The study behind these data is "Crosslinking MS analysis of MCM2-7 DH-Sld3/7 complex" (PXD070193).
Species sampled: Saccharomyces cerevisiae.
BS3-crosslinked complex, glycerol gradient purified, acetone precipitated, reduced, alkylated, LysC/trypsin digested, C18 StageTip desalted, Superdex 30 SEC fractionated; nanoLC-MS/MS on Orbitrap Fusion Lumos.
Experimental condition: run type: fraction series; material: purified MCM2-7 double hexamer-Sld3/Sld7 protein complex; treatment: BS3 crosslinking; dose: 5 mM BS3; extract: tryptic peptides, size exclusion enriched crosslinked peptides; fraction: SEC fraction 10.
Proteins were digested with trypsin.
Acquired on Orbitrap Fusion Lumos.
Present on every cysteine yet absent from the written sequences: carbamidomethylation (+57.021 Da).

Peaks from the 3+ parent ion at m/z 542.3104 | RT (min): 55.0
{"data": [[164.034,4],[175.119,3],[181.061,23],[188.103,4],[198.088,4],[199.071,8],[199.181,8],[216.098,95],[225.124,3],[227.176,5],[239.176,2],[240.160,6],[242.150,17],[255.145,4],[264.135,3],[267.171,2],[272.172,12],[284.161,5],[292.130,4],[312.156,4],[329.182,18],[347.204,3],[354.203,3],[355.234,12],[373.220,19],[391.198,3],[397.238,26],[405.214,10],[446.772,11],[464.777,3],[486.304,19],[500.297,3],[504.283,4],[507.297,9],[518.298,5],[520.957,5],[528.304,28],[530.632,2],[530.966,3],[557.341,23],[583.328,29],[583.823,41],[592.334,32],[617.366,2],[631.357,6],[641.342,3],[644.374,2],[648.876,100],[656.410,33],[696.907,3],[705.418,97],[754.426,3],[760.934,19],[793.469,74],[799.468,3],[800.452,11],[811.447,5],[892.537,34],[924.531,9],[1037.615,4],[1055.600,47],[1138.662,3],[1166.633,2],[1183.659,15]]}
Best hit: SQILQYVHK[Acetyl]ITPR [0.90]
PTMs: acetylation on K9
Calculated monoisotopic mass: 1623.9097 Da
Explained intensity: 85%
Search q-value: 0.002
Neutral mass: 1623.909 Da
Stretches of unproven order: S1-Q2
Fragment ions: y10++ at 648.876, y11++ at 705.418, b2+ at 216.098, y6+ at 793.469, y8+ at 1055.600, y9-NH3++ at 583.823, y7+ at 892.537, y5+ at 656.410, y9++ at 592.334, y9-H2O++ at 583.328, y8++ at 528.304, y6++ at 397.238, y12-NH3++ at 760.934, y4+ at 486.304, y3+ at 373.220, b3+ at 329.182, internal QI at 242.150, y9+ at 1183.659, internal QIL at 355.234, y2+ at 272.172, y7++ at 446.772, internal LQY at 405.214, b2-NH3+ at 199.071, internal IL-CO at 199.181, internal IL at 227.176, internal ILQY at 518.298, b3-NH3+ at 312.156, y2-NH3+ at 255.145, a2+ at 188.103, internal LQYV at 504.283, b2-H2O+ at 198.088, internal QY at 292.130, y11-NH3++ at 696.907, internal QYV at 391.198, internal QY-CO at 264.135, y1+ at 175.119, y9-NH3+ at 1166.633